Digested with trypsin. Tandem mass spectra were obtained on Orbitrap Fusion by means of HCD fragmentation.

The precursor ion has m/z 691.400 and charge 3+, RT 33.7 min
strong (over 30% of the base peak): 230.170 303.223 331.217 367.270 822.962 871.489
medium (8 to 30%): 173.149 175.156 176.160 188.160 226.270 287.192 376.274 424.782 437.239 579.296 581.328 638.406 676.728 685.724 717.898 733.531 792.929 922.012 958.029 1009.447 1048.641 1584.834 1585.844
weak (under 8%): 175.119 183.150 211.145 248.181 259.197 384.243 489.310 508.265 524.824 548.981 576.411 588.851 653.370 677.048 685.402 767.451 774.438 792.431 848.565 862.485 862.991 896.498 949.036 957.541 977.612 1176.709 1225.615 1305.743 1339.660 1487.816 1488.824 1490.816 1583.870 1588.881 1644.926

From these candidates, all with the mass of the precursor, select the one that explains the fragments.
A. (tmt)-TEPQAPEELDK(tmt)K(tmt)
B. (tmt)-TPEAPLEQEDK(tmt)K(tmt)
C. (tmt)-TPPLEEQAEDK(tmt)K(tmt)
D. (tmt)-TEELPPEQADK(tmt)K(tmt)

C.

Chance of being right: 99%
Annotation:
376.27  y1
733.53  y2
367.27  y2^2+
848.57  y3
424.78  y3^2+
977.61  y4
489.31  y4^2+
1048.64  y5
524.82  y5^2+
1176.71  y6
588.85  y6^2+
1305.74  y7
653.37  y7^2+
717.90  y8^2+
774.44  y9^2+
1644.93  y10
822.96  y10^2+
548.98  y10^3+
871.49  y11^2+
581.33  y11^3+
331.22  b1
638.41  b4
767.45  b5
896.50  b6
1339.66  b10
862.49  y11-18^2+
862.99  y11-17^2+
303.22  a1
685.40  precursor-18^3+
685.72  precursor-17^3+
183.15  internal PL-28
211.15  internal PL
437.24  internal PPLE
230.17  cleaved tag